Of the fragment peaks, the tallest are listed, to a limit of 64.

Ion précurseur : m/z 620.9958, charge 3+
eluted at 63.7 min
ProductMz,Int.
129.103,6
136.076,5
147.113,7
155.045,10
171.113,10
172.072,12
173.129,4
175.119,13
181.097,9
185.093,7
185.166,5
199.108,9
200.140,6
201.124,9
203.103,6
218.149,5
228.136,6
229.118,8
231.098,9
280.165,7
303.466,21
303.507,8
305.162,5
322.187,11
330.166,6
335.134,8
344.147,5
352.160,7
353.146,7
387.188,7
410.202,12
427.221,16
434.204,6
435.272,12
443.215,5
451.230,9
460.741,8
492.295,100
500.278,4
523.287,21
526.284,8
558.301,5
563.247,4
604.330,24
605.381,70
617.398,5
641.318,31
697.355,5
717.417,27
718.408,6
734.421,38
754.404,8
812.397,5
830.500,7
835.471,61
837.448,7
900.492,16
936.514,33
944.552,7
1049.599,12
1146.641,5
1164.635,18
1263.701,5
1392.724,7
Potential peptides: {"GNPTVEVDLTTELGLFR": "confident, 99%"}
PTMs: none | Monoisotopic mass: 1859.9629 Da | Bonds covered: 13 of 16 | Protein match: Enolase (Eno, P15007) | Species: Drosophila melanogaster | Observed mass: 1859.966 Da
What each peak is: y1 = 175.119, y2 = 322.187, y3 = 435.272, y4 = 492.295, y5 = 605.381, y6 = 734.421, y7 = 835.471, y8 = 936.514, y9 = 1049.599, y10 = 1164.635, y11 = 1263.701, y12 = 1392.724, b2 = 172.072, b7 = 697.355, y2-NH3 = 305.162, b2-NH3 = 155.045, b4-H2O = 352.160, b4-NH3 = 353.146, b5-H2O = 451.230, internal LG = 171.113, internal TV-CO = 173.129, internal PT-H2O = 181.097, internal TT-H2O = 185.093, internal PT = 199.108, internal TV = 201.124, internal TT = 203.103, internal VE = 229.118, internal TE = 231.098, internal TVE = 330.166, internal EVD = 344.147, internal PTVE = 427.221, internal VEVD = 443.215, internal PTVEVD = 641.318

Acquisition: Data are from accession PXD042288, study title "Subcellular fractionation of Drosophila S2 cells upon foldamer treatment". Species of origin: Drosophila melanogaster. Experimental condition: material: cultured cells; medium: Schneider's Drosophila medium; time: 48 h. Proteolytic enzyme: trypsin. Instrument = Q Exactive HF; fragmentation = HCD.